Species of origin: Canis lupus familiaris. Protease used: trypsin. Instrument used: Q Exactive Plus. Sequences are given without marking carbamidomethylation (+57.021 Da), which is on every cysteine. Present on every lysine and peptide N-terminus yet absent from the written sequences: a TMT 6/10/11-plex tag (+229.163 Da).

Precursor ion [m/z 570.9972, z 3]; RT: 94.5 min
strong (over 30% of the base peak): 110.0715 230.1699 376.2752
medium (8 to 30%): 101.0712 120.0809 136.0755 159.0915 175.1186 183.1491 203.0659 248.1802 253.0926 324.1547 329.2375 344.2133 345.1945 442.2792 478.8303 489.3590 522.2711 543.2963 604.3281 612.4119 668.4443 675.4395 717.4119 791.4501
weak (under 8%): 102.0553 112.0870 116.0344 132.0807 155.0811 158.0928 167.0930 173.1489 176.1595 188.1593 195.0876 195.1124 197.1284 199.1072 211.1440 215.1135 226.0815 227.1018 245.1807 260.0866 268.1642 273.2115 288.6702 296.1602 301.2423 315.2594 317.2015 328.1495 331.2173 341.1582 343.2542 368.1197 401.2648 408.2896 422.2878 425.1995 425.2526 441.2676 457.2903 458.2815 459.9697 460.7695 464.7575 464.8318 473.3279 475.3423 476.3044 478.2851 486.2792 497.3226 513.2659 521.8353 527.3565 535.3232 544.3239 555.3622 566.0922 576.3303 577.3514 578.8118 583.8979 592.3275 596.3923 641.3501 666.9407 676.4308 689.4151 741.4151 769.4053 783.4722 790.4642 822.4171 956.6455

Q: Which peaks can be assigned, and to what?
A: y1 175.1186 | y4 442.2792 | y5 555.3622 | y6 668.4443 | y7 783.4722 | y8++ 460.7695 | b1 329.2375 | b2 476.3044 | b3 577.3514 | b4 676.4308 | b5 791.4501 | b6++ 464.7575 | b7++ 522.2711 | b8++ 578.8118 | y1-NH3 158.0928 | y2-NH3 215.1135 | y4-NH3 425.2526 | b7-H2O++ 513.2659 | a1 301.2423 | internal-PIG 268.1642 | internal-DHN(+0.98) 368.1197 | Imm-H 110.0715 | Imm-R-NH3 112.0870 | Imm-F 120.0809 | intact tag 230.1699

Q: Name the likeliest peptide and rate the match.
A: VFTVDHN(+0.98)LLPIGR, 99%

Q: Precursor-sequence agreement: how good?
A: Referenced to the computed m/z of 570.9962, the error is +1.8 ppm.